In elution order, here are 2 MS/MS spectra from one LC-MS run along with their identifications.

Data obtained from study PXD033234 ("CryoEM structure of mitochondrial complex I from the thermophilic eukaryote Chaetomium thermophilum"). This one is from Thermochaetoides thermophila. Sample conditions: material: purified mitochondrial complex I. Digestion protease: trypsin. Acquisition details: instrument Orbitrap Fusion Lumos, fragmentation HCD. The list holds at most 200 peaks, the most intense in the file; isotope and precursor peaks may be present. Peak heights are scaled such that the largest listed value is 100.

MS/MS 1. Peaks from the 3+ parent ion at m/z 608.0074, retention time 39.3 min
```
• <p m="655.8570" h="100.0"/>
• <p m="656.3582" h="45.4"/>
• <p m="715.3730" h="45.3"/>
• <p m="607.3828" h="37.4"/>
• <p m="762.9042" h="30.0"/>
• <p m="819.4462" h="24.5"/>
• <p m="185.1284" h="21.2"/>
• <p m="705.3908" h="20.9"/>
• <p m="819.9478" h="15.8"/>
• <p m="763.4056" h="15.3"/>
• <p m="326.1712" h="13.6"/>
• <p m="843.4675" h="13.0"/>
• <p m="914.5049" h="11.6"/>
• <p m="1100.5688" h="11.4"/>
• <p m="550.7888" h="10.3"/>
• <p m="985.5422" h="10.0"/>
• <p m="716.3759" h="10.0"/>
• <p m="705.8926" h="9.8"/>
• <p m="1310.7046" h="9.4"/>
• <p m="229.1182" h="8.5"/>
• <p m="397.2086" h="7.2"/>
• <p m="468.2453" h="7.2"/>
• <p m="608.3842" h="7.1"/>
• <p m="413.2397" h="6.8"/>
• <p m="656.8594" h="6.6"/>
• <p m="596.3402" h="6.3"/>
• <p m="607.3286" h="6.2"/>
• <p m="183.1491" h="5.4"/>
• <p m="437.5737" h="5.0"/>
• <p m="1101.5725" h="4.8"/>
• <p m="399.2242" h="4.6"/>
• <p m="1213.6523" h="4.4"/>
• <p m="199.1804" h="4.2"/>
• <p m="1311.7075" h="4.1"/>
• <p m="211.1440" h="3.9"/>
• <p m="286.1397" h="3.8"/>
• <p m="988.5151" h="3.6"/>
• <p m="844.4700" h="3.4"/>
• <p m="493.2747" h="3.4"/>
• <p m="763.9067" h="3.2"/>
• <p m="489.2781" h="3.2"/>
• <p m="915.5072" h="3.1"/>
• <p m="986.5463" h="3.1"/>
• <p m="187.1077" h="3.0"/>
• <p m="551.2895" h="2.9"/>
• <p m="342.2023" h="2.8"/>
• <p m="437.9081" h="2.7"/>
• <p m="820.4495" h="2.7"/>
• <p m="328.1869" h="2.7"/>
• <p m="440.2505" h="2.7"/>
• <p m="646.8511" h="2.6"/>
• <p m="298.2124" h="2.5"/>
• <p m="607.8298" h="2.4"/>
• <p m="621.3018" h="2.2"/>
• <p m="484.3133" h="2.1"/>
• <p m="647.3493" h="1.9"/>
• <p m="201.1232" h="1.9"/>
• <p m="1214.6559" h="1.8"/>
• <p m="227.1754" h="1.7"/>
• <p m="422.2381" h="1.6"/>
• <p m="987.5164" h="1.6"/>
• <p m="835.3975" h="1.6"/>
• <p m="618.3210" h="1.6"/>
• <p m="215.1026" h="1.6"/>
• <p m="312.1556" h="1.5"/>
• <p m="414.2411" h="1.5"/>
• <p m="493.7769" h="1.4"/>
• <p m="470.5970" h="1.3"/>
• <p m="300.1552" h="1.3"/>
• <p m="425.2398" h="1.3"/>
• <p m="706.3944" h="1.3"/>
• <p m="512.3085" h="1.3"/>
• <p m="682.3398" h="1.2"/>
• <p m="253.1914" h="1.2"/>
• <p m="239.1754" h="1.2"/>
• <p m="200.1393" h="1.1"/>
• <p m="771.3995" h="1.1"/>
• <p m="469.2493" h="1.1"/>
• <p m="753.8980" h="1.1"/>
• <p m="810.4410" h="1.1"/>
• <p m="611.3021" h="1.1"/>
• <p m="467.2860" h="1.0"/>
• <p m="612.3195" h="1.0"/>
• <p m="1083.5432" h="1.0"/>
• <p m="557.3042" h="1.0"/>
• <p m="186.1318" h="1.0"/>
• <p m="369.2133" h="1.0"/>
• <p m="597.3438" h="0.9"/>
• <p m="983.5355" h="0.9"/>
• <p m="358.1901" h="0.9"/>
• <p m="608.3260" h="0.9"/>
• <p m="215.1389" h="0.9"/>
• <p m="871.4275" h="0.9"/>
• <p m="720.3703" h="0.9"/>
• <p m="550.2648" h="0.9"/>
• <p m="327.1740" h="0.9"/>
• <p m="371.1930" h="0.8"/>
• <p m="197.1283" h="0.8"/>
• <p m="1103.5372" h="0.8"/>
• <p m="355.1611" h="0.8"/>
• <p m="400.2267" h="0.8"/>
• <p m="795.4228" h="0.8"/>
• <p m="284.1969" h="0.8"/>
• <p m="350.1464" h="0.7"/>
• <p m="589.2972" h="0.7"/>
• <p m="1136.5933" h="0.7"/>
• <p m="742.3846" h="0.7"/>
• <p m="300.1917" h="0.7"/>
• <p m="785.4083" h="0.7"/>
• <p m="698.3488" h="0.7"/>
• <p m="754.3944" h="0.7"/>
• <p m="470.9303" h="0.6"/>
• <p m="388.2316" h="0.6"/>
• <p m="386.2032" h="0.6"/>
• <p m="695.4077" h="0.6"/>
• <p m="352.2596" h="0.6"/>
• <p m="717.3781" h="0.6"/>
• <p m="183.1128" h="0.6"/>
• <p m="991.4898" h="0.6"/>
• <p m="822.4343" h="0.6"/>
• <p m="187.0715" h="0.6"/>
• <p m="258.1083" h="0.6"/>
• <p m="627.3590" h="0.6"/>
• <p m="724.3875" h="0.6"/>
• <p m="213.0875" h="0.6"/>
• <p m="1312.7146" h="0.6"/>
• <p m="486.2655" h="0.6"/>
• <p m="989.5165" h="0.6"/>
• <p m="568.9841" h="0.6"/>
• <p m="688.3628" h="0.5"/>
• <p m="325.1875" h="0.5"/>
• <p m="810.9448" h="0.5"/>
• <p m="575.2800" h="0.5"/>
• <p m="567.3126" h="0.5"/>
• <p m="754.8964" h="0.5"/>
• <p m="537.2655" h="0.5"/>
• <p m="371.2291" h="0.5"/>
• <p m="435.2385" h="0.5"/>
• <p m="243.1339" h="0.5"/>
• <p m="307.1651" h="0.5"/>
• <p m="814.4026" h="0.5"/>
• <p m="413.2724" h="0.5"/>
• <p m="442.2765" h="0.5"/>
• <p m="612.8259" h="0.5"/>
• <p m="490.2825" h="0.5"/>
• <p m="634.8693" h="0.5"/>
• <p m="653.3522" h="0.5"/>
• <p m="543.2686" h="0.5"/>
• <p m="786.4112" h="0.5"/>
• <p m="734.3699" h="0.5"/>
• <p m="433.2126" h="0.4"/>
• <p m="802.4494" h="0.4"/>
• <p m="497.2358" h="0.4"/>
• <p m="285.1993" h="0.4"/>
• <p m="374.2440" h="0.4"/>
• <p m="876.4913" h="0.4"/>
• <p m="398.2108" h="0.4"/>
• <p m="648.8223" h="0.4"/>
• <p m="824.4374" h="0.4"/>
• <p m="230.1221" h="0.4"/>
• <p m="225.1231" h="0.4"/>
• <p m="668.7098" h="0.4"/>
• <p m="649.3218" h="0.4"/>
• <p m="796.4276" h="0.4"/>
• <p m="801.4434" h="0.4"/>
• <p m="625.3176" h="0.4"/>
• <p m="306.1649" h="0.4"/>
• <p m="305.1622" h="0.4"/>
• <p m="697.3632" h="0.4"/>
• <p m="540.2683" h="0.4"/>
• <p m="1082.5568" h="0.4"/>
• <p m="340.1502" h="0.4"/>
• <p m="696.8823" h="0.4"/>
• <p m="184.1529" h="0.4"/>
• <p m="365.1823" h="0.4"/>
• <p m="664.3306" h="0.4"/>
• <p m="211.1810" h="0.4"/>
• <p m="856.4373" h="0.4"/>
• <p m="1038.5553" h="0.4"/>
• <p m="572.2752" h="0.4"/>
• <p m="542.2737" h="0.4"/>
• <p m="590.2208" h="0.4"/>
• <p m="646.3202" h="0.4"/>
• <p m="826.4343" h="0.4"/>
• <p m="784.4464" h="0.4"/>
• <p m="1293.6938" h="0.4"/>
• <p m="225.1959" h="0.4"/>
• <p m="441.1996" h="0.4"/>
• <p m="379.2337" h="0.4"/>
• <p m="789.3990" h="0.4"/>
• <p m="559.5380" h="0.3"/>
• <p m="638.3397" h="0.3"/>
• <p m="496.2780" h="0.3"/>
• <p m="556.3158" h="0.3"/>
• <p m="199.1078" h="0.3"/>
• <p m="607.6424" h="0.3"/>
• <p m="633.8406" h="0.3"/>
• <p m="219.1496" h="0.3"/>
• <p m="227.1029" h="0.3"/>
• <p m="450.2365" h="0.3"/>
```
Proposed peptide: ALIDVPLDAAKPETGGVR
Confidence: firm
Modifications: none; Share of listed intensity explained: 80%; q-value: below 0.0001; Protein: Squalene monooxygenase (CTHT_0032780, G0S5A1); Observed mass: 1821.000 Da
Fragment assignments:
m/z 388.23: y4
m/z 489.28: y5 +T
m/z 618.32: y6 +E
m/z 715.37: y7 +P
m/z 358.19: y7++
m/z 843.47: y8 +K
m/z 422.24: y8++
m/z 914.50: y9 +A
m/z 985.54: y10 +A
m/z 493.27: y10++
m/z 1100.57: y11 +D
m/z 550.79: y11++
m/z 1213.65: y12 +L
m/z 1310.70: y13 +P
m/z 655.86: y13++
m/z 705.39: y14++ +V
m/z 762.90: y15++ +D
m/z 819.45: y16++ +I
m/z 185.13: b2 +AL
m/z 298.21: b3 +I
m/z 413.24: b4 +D
m/z 512.31: b5 +V
m/z 697.36: y7-H2O
m/z 698.35: y7-NH3
m/z 826.43: y8-NH3
m/z 1082.56: y11-H2O
m/z 1083.54: y11-NH3
m/z 542.27: y11-NH3++
m/z 646.85: y13-H2O++
m/z 696.88: y14-NH3++
m/z 753.90: y15-H2O++
m/z 810.44: y16-H2O++
m/z 484.31: a5
m/z 183.15: PL-CO internal
m/z 187.07: DA internal
m/z 187.11: DV-CO internal
m/z 197.13: VP internal
m/z 199.11: PE-CO internal
m/z 200.14: AK internal
m/z 201.12: ID-CO internal
m/z 211.14: PL internal
m/z 215.10: DV internal
m/z 227.10: PE internal
m/z 229.12: ID internal
m/z 258.11: DAA internal
m/z 300.16: LDA internal
m/z 312.16: DVP internal
m/z 326.17: PLD internal
m/z 328.19: IDV internal
m/z 342.20: LID internal
m/z 371.19: LDAA internal
m/z 386.20: DAAK internal
m/z 397.21: PLDA internal
m/z 425.24: IDVP internal
m/z 468.25: PLDAA internal
m/z 596.34: PLDAAK internal
m/z 184.15: PL-CO internal M+1
m/z 186.13: b2 M+1
m/z 230.12: ID internal M+1
m/z 327.17: PLD internal M+1
m/z 398.21: PLDA internal M+1
m/z 414.24: b4 M+1
m/z 469.25: PLDAA internal M+1
m/z 490.28: y5 M+1
m/z 493.78: y10++ M+1
m/z 551.29: y11++ M+1
m/z 597.34: PLDAAK internal M+1
m/z 647.35: y13-H2O++ M+1
m/z 656.36: y13++ M+1
m/z 656.86: y13++ M+2
m/z 705.89: y14++ M+1
m/z 706.39: y14++ M+2
m/z 716.38: y7 M+1
m/z 717.38: y7 M+2
m/z 754.39: y15-H2O++ M+1
m/z 754.90: y15-H2O++ M+2
m/z 763.41: y15++ M+1
m/z 763.91: y15++ M+2
m/z 810.94: y16-H2O++ M+1
m/z 819.95: y16++ M+1
m/z 820.45: y16++ M+2
m/z 844.47: y8 M+1
m/z 915.51: y9 M+1
m/z 986.55: y10 M+1
m/z 1101.57: y11 M+1
m/z 1214.66: y12 M+1
m/z 1311.71: y13 M+1
m/z 1312.71: y13 M+2
Probably mixed in: IIFVDAPNAVR, charge 2, m/z 607.85; its peaks: b2 227.18, b3 374.24, y5 556.32, y6 627.36, y7 742.38, y9 988.52

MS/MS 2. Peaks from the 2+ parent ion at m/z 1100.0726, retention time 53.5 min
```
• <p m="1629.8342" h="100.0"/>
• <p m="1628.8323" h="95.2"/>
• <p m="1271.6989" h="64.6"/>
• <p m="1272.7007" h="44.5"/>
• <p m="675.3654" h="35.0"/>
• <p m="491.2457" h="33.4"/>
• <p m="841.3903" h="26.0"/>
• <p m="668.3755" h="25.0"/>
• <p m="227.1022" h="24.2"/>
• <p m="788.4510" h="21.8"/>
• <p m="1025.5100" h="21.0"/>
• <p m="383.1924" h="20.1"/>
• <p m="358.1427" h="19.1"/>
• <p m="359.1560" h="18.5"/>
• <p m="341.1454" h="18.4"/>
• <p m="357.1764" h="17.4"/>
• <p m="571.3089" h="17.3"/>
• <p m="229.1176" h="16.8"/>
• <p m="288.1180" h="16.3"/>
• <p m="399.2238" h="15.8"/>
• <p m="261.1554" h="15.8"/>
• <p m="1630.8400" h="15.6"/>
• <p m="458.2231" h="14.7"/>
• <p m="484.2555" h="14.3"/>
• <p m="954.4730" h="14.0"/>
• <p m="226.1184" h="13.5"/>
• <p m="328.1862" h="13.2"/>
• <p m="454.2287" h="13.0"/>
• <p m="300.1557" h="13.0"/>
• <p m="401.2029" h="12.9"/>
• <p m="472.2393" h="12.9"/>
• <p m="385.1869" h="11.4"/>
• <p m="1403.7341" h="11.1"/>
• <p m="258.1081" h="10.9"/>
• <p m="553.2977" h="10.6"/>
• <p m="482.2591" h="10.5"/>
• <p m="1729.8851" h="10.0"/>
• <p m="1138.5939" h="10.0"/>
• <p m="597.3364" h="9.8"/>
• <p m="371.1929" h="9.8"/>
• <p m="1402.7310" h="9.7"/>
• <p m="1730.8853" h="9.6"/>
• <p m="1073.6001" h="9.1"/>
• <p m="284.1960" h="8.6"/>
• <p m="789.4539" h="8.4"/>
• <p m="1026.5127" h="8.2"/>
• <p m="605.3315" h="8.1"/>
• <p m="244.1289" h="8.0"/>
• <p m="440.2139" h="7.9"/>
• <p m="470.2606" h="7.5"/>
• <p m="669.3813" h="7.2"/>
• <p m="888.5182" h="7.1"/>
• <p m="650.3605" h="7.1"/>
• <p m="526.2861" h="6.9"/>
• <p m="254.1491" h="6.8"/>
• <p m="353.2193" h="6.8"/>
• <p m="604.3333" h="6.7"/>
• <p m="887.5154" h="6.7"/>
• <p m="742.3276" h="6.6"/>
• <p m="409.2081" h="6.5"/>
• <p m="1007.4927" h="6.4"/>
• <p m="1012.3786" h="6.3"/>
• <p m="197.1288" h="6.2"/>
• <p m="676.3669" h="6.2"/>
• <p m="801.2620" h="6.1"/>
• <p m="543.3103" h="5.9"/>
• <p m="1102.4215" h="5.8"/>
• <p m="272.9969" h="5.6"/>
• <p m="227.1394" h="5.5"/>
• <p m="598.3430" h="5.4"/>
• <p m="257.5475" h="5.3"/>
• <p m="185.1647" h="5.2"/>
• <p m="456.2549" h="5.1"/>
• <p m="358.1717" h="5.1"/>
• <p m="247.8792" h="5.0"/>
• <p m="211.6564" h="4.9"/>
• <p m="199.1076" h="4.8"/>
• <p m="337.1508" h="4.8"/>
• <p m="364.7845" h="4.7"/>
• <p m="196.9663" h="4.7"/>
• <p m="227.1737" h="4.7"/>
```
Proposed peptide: AVLDATPEMPTWVIAITENK
Confidence: firm
Modifications: none; Share of listed intensity explained: 69%; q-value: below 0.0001; Protein: ATP-dependent 6-phosphofructokinase (CTHT_0014530, G0S1R4); Observed mass: 2198.131 Da
Fragment assignments:
m/z 261.16: y2 +NK
m/z 491.25: y4 +TE
m/z 604.33: y5 +I
m/z 675.37: y6 +A
m/z 788.45: y7 +I
m/z 887.52: y8 +V
m/z 1073.60: y9 +W
m/z 1271.70: y11 +PT
m/z 1402.73: y12 +M
m/z 1628.83: y14 +PE
m/z 1729.89: y15 +T
m/z 284.20: b3 +AVL
m/z 399.22: b4 +D
m/z 470.26: b5 +A
m/z 571.31: b6 +T
m/z 244.13: y2-NH3
m/z 553.30: b6-H2O
m/z 1007.49: b10-H2O
m/z 543.31: a6
m/z 199.11: TP internal
m/z 227.10: PE internal
m/z 229.12: LD internal
m/z 288.12: DAT internal
m/z 300.16: LDA internal
m/z 328.19: VLD internal
m/z 358.14: PEM internal
m/z 385.19: PTW internal
m/z 401.20: LDAT internal
m/z 458.22: ITEN internal
m/z 484.26: PTWV internal
m/z 597.34: PTWVI internal
m/z 668.38: PTWVIA internal
m/z 742.33: PEMPTW internal
m/z 598.34: PTWVI internal M+1
m/z 669.38: PTWVIA internal M+1
m/z 676.37: y6 M+1
m/z 789.45: y7 M+1
m/z 888.52: y8 M+1
m/z 1272.70: y11 M+1
m/z 1403.73: y12 M+1
m/z 1629.83: y14 M+1
m/z 1630.84: y14 M+2
m/z 1730.89: y15 M+1